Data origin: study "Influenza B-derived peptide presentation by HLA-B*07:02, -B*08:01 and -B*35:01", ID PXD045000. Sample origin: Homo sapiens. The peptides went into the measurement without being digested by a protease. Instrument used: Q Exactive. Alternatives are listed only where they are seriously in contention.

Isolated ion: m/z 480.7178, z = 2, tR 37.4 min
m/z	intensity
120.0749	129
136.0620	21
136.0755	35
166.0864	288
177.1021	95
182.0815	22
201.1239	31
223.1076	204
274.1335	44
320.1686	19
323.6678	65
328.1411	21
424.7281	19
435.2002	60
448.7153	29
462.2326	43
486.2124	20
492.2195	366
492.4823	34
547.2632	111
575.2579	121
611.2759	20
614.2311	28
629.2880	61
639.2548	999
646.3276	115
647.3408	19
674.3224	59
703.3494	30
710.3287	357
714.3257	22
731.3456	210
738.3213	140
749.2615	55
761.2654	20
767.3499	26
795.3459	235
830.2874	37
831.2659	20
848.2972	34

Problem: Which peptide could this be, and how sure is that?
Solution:
- RYDGM(+15.99)VGF (near certain)

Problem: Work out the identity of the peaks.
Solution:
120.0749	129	unknown
136.0620	21	unknown
136.0755	35	imm(Y)
166.0864	288	y(1)
177.1021	95	unknown
182.0815	22	unknown
201.1239	31	unknown
223.1076	204	y(2)
274.1335	44	unknown
320.1686	19	b(2)
323.6678	65	unknown
328.1411	21	unknown
424.7281	19	unknown
435.2002	60	b(3)
448.7153	29	prec-CH4SO++
462.2326	43	y(5)-CH4SO
486.2124	20	unknown
492.2195	366	b(4)
492.4823	34	unknown
547.2632	111	unknown
575.2579	121	b(5)-CH4SO
611.2759	20	unknown
614.2311	28	unknown
629.2880	61	unknown
639.2548	999	b(5)
646.3276	115	unknown
647.3408	19	unknown
674.3224	59	b(6)-CH4SO
703.3494	30	unknown
710.3287	357	a(6)
714.3257	22	unknown
731.3456	210	b(7)-CH4SO
738.3213	140	b(6)
749.2615	55	unknown
761.2654	20	unknown
767.3499	26	a(7)
795.3459	235	b(7)
830.2874	37	unknown
831.2659	20	unknown
848.2972	34	unknown